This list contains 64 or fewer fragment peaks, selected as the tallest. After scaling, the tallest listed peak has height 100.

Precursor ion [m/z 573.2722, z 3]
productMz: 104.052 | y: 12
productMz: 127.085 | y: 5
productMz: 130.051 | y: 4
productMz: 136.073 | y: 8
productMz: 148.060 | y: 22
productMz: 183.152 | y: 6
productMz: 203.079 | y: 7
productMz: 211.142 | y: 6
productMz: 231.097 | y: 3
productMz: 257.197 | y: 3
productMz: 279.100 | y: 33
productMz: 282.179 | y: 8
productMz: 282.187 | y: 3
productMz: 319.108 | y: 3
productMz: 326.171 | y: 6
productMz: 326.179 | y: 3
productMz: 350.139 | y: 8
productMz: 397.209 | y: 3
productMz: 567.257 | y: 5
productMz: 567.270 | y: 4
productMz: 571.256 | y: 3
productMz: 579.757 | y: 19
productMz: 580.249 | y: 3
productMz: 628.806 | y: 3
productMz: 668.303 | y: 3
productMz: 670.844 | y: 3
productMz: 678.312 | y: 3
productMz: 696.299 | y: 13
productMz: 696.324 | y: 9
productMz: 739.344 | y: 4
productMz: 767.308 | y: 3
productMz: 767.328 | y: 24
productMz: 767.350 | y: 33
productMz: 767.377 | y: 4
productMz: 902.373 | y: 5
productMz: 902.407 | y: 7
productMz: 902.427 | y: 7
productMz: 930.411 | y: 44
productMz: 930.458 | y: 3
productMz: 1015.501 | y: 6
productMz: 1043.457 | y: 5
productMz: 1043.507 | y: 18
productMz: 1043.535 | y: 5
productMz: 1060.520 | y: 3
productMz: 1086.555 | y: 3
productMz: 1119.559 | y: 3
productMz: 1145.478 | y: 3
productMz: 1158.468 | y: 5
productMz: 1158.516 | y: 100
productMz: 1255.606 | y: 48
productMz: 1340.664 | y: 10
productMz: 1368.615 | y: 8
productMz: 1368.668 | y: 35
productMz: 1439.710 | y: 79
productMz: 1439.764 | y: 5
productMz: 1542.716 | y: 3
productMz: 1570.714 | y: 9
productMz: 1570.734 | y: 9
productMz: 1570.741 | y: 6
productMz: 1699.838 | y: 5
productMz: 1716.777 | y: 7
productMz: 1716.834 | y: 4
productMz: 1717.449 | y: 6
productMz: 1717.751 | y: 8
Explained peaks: 148.060 y1 +E, 279.100 y2 +M, 350.139 y3 +A, 567.257 b5, 696.299 b6 +E, 767.350 b7 +A, 930.411 b8 +Y, 1043.507 b9 +I, 1158.516 b10 +D, 579.757 b10++, 1255.606 b11 +P, 1368.668 b12 +I, 1439.710 b13 +A, 1570.734 b14 +M, 130.051 y1-H2O, 678.312 b6-H2O, 571.256 b10-NH3++, 668.303 a6, 739.344 a7, 902.407 a8, 1015.501 a9, 1340.664 a12, 183.152 internal-PI-CO, 211.142 internal-PI, 282.179 internal-PIA, 326.171 internal-IDP, 397.209 internal-DPIA, 104.052 M immonium, 136.073 Y immonium, 580.249 b10++ 13C
Best candidate: RHGSEEAYIDPIAME
How sure: firm
Competing matches: -
Formula: C73H112N20O26S; Error: +9.9 ppm; Bond coverage: 10 of 14; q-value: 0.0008; Protein's organism: Homo sapiens; Neutral mass: 1716.795 Da; Stretches of unproven order: R1-E5

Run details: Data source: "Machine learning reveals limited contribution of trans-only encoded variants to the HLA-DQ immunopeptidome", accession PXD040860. Organism: Homo sapiens. Experimental condition: run type: fraction series; strain: IHW09061; material: HLA-homozygous B lymphoblastoid cells; medium: RPMI with 15% fetal bovine serum and sodium pyruvate; extract: HLA-DQ-bound peptides (SPVL3 antibody affinity eluate); fraction: RP-HPLC fraction 21. Which protease was used? None; the peptides were measured undigested. The data come from TripleTOF 5600.